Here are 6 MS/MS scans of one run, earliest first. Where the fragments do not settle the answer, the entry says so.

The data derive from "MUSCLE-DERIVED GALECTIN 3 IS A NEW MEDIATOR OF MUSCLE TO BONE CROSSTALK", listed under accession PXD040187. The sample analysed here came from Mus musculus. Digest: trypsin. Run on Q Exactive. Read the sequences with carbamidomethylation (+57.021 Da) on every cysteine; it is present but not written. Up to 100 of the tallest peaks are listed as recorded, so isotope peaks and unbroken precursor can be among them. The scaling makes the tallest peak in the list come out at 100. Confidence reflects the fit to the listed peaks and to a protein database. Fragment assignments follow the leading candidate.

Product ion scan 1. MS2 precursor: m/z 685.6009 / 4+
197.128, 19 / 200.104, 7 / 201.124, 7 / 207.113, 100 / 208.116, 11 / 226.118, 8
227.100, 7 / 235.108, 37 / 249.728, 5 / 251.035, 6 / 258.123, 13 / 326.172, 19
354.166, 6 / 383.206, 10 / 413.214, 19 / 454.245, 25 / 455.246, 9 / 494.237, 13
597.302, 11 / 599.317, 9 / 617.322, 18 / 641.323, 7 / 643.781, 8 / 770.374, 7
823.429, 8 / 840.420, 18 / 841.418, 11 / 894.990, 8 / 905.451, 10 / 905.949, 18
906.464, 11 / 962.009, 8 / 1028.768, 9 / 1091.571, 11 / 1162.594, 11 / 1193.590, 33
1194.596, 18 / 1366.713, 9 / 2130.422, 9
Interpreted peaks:
* 413.214 = y3
* 207.113 = y3^2
* 641.323 = y5
* 840.420 = y7
* 1193.590 = y10
* 597.302 = y10^2
* 905.451 = y17^2
* 962.009 = y18^2
* 235.108 = b2
* 197.128 = internal PV
* 200.104 = internal QA
* 226.118 = internal PQ
* 258.123 = internal WA
* 326.172 = internal EPV
* 383.206 = internal PVW
* 454.245 = internal PVWA
* 494.237 = internal QEVH
* 455.246 = internal PVWA M+1
* 841.418 = y7 M+1
* 905.949 = y17^2 M+1
* 1194.596 = y10 M+1
Proposed peptide: AYEPVWAIGTGKTATPQQAQEVHEK (90%)
Explained intensity: 72%
Observed mass: 2738.374 Da
Termini: one end was not made by the enzyme

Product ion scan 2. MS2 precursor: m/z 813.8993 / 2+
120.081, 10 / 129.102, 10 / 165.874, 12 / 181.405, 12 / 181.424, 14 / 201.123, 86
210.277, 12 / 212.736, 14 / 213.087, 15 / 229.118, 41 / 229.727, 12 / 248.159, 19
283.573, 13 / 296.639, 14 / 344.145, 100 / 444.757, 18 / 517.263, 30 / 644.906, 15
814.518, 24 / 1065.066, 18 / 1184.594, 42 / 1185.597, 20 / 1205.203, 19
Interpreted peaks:
* 248.159 = y2
* 517.263 = y5
* 1184.594 = y11
* 229.118 = b2
* 344.145 = b3
* 129.102 = y1-H2O
* 201.123 = a2
* 213.087 = internal PD
* 1185.597 = y11 M+1
Proposed peptide: DIDVPDVNIEGPDTK (90%)
Explained intensity: 64%
Observed mass: 1625.784 Da
Termini: one end was not made by the enzyme

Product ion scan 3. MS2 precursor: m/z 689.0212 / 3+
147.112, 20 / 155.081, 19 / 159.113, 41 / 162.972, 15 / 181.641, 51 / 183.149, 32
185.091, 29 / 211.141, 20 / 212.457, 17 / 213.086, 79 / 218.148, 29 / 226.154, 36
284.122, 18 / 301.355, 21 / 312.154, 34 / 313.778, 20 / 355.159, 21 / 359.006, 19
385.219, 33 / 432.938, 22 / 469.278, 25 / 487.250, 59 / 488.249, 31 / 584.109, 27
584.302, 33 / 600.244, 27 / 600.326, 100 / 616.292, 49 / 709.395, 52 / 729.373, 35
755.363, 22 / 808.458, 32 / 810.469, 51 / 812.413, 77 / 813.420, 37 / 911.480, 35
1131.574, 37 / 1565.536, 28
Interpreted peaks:
* 147.112 = y1
* 218.148 = y2
* 487.250 = y5
* 616.292 = y6
* 729.373 = y7
* 469.278 = b5
* 584.302 = b6
* 812.413 = b8
* 911.480 = b9
* 284.122 = internal EGP
* 312.154 = internal DVP
* 488.249 = y5 M+1
* 813.420 = b8 M+1
Proposed peptide: SGPKVDIDVPDVNIEGPDAK (90%)
Explained intensity: 36%
Observed mass: 2064.042 Da
Termini: one end was not made by the enzyme

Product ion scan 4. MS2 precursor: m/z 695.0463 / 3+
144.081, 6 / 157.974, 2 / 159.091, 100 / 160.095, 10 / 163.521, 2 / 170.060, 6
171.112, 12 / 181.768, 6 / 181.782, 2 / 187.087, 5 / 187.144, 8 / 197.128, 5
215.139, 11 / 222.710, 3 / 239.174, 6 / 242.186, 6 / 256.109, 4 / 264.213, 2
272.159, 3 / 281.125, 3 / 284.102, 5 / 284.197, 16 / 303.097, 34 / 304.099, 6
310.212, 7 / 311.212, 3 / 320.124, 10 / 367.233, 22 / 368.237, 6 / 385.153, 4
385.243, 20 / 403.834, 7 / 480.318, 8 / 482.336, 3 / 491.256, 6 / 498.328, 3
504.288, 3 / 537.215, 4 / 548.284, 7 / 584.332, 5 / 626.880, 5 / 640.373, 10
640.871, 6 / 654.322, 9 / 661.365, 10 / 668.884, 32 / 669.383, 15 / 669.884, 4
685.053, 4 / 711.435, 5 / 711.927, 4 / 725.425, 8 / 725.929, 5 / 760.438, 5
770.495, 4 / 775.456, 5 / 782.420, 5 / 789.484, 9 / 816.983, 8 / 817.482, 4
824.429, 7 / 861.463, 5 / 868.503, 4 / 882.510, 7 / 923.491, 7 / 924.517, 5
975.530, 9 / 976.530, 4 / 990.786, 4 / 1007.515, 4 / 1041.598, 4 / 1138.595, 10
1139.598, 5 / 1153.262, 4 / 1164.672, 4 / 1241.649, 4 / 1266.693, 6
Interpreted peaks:
* 320.124 = y2
* 171.112 = b2
* 284.197 = b3
* 385.243 = b4
* 498.328 = b5
* 789.484 = b7
* 882.510 = b16^2
* 367.233 = b4-H2O
* 480.318 = b5-H2O
* 159.091 = imm W
* 160.095 = imm W M+1
* 368.237 = b4-H2O M+1
Proposed peptide: GILTLKYPIEHGIITNWD (90%)
Explained intensity: 35%
Observed mass: 2082.117 Da
Termini: one end was not made by the enzyme

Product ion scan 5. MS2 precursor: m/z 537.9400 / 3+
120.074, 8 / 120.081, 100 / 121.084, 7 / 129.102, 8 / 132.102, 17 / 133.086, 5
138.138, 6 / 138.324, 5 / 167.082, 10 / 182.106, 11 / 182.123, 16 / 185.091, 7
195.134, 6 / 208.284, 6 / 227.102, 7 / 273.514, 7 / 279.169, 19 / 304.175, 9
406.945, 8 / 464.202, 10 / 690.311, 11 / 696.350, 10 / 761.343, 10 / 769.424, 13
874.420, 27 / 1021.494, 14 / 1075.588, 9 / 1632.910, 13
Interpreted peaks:
* 132.102 = y1
* 279.169 = y2
* 304.175 = b2
* 464.202 = b3
* 690.311 = b5
* 761.343 = b6
* 874.420 = b7
* 1021.494 = b8
* 167.082 = internal PS-H2O
* 185.091 = internal PS
* 227.102 = internal PE
* 120.081 = imm F
* 121.084 = imm F M+1
Proposed peptide: FRCPEAIFQPSFL (50%); alternatively FRCPEALFQPSFL (50%)
Observed mass: 1610.798 Da

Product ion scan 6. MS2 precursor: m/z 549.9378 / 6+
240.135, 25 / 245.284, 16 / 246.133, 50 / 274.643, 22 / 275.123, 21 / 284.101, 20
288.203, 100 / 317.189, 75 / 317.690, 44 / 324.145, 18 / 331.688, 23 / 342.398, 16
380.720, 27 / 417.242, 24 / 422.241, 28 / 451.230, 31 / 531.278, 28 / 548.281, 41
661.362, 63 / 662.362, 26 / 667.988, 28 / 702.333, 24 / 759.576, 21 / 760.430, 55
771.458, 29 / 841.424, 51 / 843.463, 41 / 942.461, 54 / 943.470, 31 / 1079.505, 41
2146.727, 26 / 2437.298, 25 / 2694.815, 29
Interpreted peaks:
* 288.203 = y2
* 417.242 = y3
* 531.278 = y4
* 841.424 = y6
* 942.461 = y7
* 1079.505 = y8
* 760.430 = b7
* 380.720 = b7^2
* 843.463 = b8-H2O
* 422.241 = b8-H2O^2
* 275.123 = internal HH
* 324.145 = internal WH
* 943.470 = y7 M+1
Proposed peptide: PIEHGIITNWDDMEKIWHHTFYNELR (60%)
Observed mass: 3293.583 Da